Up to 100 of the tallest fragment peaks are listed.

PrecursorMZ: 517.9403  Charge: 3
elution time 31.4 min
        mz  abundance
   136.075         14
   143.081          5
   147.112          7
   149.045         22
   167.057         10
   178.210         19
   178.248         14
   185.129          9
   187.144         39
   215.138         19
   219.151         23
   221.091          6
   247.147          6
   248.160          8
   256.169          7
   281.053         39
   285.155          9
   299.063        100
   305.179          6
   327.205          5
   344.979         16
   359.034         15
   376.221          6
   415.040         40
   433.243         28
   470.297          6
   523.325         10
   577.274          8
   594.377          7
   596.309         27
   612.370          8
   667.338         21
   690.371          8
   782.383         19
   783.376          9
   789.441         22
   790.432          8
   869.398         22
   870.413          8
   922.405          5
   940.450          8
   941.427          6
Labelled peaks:
136.075 → imm Y
147.112 → y1+
187.144 → a2+
215.138 → b2+
248.160 → y2+
285.155 → internal AAAA
305.179 → y3+
376.221 → y4+
433.243 → y5+
470.297 → b5+
523.325 → b6-H2O+
577.274 → y13++
596.309 → y6+
612.370 → b7+
667.338 → y7+
782.383 → y8+
869.398 → y9+
940.450 → y10+
Candidate: TLIAAAAASDAYGAGTK, probability 99%
Modifications: none
Monoisotopic mass: 1550.7940 Da
Precursor mass error: +3.2 ppm
Intensity explained: 40%
Bonds covered: 13 of 16
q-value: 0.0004
Neutral mass: 1550.799 Da
Order not shown by the fragments: T1-L2, I3-A4

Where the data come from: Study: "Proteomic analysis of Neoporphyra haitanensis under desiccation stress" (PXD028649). Species: Pyropia haitanensis. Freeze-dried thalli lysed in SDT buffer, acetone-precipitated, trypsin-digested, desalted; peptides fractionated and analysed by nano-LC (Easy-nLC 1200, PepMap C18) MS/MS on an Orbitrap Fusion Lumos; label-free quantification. Recorded for this sample: material: thalli; treatment: hydrated (control). Peptides were generated by digestion with trypsin. The spectra come from Orbitrap Fusion Lumos, and fragmentation was by HCD.